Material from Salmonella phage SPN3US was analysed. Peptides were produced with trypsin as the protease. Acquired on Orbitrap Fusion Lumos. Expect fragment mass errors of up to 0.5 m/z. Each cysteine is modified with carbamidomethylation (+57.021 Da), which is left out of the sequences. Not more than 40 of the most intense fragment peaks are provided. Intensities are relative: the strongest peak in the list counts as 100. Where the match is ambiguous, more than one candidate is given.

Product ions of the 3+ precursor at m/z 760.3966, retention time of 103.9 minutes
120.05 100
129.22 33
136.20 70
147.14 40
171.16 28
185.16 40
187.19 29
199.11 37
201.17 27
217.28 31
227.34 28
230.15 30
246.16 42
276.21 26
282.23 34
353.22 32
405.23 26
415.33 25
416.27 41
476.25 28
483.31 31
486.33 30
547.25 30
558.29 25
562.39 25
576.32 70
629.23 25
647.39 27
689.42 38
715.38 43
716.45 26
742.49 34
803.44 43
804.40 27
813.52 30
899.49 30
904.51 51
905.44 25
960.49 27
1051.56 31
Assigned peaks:
147.14	y(1)
246.16	y(2)
416.27	y(4)
576.32	y(5)
689.42	y(6)
803.44	y(7)
904.51	y(8)
1051.56	y(9)
230.15	b(3)
547.25	b(6)
715.38	b(8)
899.49	b(10)
558.29	y(5)-H2O
120.05	Imm-F
716.45	b(8) M+1
804.40	y(7) M+1
905.44	y(8) M+1
Proposed peptide: AASLGM(+15.99)PALAITDFTNLCGLVK
Match confidence: confident
Precursor mass error: -0.9 ppm
Intensity explained: 49%
Bonds covered: 12 of 21
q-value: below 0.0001
Observed mass: 2278.168 Da
Stretches of unproven order: A1-S3, L4-M6, P7-A8, L9-A10, I11-D13, G19-L20